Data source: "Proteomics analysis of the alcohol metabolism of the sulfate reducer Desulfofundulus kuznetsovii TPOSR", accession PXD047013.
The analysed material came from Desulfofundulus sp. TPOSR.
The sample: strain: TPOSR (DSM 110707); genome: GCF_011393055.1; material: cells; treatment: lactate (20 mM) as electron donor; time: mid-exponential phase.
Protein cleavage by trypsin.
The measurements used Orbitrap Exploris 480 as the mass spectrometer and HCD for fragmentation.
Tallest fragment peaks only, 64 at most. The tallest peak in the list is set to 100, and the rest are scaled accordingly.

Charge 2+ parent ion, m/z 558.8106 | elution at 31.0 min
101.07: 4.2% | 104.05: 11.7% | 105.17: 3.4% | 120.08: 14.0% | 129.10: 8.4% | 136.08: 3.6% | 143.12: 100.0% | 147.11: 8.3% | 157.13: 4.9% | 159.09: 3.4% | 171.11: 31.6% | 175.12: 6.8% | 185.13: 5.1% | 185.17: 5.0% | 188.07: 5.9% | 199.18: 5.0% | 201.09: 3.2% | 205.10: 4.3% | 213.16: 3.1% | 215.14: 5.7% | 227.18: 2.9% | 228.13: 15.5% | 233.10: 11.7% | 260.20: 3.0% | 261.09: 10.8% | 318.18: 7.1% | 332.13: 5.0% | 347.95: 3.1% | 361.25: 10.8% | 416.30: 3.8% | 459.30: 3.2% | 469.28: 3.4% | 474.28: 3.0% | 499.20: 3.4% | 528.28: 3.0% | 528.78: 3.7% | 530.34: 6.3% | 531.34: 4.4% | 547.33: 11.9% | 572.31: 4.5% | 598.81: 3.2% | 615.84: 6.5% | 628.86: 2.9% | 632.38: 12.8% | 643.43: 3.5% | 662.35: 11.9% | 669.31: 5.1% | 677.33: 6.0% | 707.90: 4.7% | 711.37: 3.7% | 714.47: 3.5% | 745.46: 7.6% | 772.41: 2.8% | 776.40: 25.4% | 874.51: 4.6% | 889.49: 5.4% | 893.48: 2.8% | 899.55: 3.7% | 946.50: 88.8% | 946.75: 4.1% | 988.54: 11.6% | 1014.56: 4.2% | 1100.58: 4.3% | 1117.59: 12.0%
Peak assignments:
| m/z | ion |
|---|---|
| 129.10 | y1-18 |
| 143.12 | a2 |
| 147.11 | y1 |
| 159.09 | immonium W |
| 171.11 | b2 |
| 215.14 | int. TI |
| 228.13 | b3 |
| 260.20 | y2 |
| 361.25 | y3 |
| 547.33 | y4 |
| 662.35 | y5 |
| 776.40 | y6 |
| 889.49 | y7 |
| 946.50 | y8 |
Suggested sequence: AVGLNDWTIK, 99%
Modifications: none
Theoretical neutral mass: 1115.5975 Da
Mass error: +8.2 ppm
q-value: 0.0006